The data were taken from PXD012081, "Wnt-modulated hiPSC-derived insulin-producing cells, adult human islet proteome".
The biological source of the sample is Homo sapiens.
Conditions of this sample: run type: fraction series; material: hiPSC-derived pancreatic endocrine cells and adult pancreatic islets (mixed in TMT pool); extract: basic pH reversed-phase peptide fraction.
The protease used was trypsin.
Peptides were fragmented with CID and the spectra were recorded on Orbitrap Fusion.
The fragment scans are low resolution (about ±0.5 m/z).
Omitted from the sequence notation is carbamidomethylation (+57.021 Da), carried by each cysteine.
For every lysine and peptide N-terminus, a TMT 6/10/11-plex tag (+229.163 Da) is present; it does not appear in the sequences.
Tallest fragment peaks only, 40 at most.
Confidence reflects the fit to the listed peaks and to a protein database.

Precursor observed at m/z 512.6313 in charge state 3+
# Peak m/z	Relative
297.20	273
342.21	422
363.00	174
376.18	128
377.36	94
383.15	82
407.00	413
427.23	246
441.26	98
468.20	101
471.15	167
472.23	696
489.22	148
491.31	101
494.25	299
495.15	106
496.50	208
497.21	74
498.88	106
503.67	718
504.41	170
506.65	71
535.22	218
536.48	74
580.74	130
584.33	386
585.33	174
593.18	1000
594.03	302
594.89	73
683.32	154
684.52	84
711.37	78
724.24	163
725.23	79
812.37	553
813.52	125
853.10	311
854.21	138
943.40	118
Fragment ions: 297.20 (y5(2+)) | 342.21 (b5(2+)) | 363.00 (y6(2+)) | 407.00 (b6(2+)) | 427.23 (y7(2+)) | 471.15 (a3) | 472.23 (b7(2+)) | 494.25 (y4) | 495.15 (y4 isotope) | 506.65 (parent-H2O(3+)) | 584.33 (a4) | 593.18 (y5) | 594.03 (y5 isotope) | 683.32 (b5) | 724.24 (y6) | 725.23 (y6 isotope) | 812.37 (b6) | 813.52 (b6 isotope) | 943.40 (b7)
Likeliest peptide: GVLLAEMVFATR (70%)